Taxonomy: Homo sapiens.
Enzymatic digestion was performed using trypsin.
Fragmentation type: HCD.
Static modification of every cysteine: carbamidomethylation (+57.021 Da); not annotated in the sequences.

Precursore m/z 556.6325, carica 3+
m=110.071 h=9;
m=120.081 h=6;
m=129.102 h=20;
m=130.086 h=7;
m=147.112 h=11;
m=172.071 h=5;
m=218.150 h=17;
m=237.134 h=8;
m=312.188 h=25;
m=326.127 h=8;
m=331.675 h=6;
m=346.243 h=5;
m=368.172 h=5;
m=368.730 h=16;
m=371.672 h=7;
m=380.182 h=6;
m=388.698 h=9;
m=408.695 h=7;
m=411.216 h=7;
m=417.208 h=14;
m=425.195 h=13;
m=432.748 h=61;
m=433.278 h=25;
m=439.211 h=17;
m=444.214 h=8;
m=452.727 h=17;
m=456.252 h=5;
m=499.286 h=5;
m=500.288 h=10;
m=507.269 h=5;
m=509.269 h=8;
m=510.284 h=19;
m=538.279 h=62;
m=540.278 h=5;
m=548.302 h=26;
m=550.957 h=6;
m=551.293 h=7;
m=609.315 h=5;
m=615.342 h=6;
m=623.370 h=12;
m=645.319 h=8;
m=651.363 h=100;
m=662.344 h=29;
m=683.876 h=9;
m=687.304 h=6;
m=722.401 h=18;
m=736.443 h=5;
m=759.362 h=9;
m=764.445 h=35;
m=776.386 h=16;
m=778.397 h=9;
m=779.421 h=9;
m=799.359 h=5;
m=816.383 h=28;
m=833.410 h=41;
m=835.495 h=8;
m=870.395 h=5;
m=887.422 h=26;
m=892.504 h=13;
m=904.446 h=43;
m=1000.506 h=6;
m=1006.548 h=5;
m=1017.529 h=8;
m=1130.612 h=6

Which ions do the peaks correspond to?
mz,ion
147.112,y(1)
218.150,y(2)
346.243,y(3)
433.278,y(4)
548.302,y(5)
662.344,y(6)
331.675,y(6)(2+)
776.386,y(7)
388.698,y(7)(2+)
833.410,y(8)
417.208,y(8)(2+)
904.446,y(9)
452.727,y(9)(2+)
1017.529,y(10)
509.269,y(10)(2+)
1130.612,y(11)
615.342,y(12)(2+)
683.876,y(13)(2+)
456.252,y(13)(3+)
439.211,b(4)
538.279,b(5)
651.363,b(6)
764.445,b(7)
892.504,b(9)
1006.548,b(10)
129.102,y(1)-H2O
130.086,y(1)-NH3
645.319,y(6)-NH3
759.362,y(7)-NH3
380.182,y(7)-NH3(2+)
816.383,y(8)-NH3
408.695,y(8)-NH3(2+)
887.422,y(9)-NH3
444.214,y(9)-NH3(2+)
1000.506,y(10)-NH3
411.216,a(4)
510.284,a(5)
623.370,a(6)
550.957,parent-NH3(3+)
172.071,int(GN)
237.134,int(HV)
326.127,int(GMH)
368.172,int(MHV)
425.195,int(GMHV)
110.071,immonium H
551.293,parent-NH3(3+)+i

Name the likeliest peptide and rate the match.
LGMHVIIAGNNDSKAK [very high, 99%]